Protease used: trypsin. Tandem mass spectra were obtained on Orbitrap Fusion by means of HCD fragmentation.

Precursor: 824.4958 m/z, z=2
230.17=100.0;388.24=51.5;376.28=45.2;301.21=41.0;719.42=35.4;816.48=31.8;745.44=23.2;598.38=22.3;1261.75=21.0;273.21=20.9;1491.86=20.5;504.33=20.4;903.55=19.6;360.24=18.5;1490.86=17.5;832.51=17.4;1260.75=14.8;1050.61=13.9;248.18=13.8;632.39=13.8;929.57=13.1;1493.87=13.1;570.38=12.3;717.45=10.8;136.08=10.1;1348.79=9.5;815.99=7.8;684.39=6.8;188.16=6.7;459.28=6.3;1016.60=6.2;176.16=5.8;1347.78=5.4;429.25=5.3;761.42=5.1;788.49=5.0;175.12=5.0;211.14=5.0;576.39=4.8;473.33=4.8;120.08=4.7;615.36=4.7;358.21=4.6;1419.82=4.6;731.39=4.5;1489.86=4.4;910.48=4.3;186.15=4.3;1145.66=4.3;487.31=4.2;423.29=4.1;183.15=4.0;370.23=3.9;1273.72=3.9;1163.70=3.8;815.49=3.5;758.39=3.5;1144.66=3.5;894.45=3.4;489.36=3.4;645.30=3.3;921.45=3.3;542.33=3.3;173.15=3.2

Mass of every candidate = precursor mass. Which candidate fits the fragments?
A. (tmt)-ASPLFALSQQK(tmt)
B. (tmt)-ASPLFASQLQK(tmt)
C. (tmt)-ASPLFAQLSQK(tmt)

Option: A; peptide: (tmt)-ASPLFALSQQK(tmt).

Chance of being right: 99%
Identified fragments: 120.08 is Imm-F, 183.15 is int. PL-CO, 211.14 is int. PL, 230.17 is intact tag, 273.21 is a1+, 301.21 is b1+, 358.21 is int. PLF, 360.24 is a2+, 370.23 is b2-H2O+, 376.28 is y1+, 388.24 is b2+, 429.25 is int. PLFA, 487.31 is y2-NH3+, 504.33 is y2+, 542.33 is int. PLFAL, 570.38 is a4+, 598.38 is b4+, 615.36 is y3-NH3+, 632.39 is y3+, 717.45 is a5+, 719.42 is y4+, 745.44 is b5+, 788.49 is a6+, 815.49 is p-H2O++, 815.99 is p-NH3++, 816.48 is b6+, 832.51 is y5+, 903.55 is y6+, 929.57 is b7+, 1016.60 is b8+, 1050.61 is y7+, 1144.66 is b9+, 1145.66 is b9+ M+1, 1163.70 is y8+, 1260.75 is y9+, 1261.75 is y9+ M+1, 1347.78 is y10+